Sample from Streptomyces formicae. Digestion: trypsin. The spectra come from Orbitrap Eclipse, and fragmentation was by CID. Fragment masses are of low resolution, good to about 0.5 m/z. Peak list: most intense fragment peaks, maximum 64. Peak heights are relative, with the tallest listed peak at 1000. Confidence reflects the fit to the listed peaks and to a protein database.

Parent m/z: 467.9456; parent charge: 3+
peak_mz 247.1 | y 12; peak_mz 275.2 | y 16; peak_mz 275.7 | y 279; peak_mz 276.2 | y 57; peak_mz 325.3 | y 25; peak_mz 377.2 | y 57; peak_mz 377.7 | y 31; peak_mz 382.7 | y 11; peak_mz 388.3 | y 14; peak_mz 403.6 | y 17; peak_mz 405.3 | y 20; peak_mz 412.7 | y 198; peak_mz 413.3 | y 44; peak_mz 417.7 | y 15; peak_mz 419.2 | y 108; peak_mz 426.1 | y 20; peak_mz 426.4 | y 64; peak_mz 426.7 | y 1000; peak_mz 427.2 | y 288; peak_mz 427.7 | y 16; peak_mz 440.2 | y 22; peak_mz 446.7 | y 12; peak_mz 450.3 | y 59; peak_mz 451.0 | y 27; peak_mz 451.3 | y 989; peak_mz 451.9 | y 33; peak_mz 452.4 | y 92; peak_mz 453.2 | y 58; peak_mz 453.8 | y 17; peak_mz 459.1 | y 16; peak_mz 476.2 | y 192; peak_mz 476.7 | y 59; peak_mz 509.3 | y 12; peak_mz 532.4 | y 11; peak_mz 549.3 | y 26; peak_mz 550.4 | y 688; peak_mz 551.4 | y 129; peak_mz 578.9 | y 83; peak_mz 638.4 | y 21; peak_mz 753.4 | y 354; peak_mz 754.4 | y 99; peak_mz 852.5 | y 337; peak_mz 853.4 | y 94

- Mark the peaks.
  y2++ 275.7; y3++ 325.3; b4++ 377.2; b5++ 426.7; y1 451.3; b6++ 476.2; b2 509.3; y2 550.4; y2 isotope 551.4; b3 638.4; b4 753.4; b4 isotope 754.4; b5 852.5; b5 isotope 853.4

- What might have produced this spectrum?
  #1 (tmtpro)-GFEDVVK(tmtpro) (0.99)

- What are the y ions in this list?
  y1, y2 and y3.

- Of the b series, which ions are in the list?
  b2, b3, b4, b5 and b6.